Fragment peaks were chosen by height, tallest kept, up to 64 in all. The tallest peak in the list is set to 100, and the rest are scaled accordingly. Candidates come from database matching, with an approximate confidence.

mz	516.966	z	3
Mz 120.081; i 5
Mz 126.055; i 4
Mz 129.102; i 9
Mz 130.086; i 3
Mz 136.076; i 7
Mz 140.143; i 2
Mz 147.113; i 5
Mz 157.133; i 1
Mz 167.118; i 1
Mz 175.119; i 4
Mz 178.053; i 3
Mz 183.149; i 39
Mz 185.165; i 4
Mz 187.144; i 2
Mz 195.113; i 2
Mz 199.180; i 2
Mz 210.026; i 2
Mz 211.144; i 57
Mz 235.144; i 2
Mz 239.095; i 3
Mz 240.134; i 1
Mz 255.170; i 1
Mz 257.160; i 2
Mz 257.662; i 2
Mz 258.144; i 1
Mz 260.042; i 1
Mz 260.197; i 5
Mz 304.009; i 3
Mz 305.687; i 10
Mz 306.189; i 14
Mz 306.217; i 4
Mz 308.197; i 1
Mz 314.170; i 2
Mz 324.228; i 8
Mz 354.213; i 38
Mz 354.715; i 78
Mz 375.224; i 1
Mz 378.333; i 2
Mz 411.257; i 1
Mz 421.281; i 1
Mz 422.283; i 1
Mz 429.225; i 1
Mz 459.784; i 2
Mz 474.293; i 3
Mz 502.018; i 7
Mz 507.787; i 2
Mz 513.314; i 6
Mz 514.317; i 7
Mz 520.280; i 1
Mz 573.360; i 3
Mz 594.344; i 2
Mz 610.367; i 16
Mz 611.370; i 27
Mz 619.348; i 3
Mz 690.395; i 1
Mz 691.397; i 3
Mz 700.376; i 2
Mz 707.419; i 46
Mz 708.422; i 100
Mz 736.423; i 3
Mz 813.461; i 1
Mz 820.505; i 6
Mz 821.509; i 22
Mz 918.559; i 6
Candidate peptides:
1. KYHISALYVVDLK (0.90)
Modified residues: none
Molecular formula: C74H117N17O19
Monoisotopic mass: 1547.8712 Da
Matched intensity: 7%
Neutral mass: 1547.876 Da
Annotation:
129.10 → y1-H2O
130.09 → y1-NH3
136.08 → Y immonium
147.11 → y1
260.20 → y2
375.22 → y3
429.23 → b3
474.29 → y4
573.36 → y5
700.38 → b6
736.42 → y6
813.46 → b7
Likely interfering peptide: LPLPPPQIR/2 at m/z 515.83, with y1 175.12, b2 211.14, b3 324.23, b4 421.28, y4 513.31, y5 610.37, y6 707.42, y7 820.51

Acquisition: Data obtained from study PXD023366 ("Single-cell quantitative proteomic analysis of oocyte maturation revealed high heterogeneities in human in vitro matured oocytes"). Sample: Homo sapiens. Single-cell label-free proteomics compared human oocytes at the germinal vesicle (immature) stage with metaphase II oocytes matured in vitro or in vivo, to describe protein changes during maturation and heterogeneity of in vitro matured oocytes. Several oocytes were often taken from the same donor. Experimental condition: material: oocyte (single cell); time: germinal vesicle stage; treatment: none (immature). enzyme=trypsin. Instrument = Q Exactive HF; fragmentation = HCD.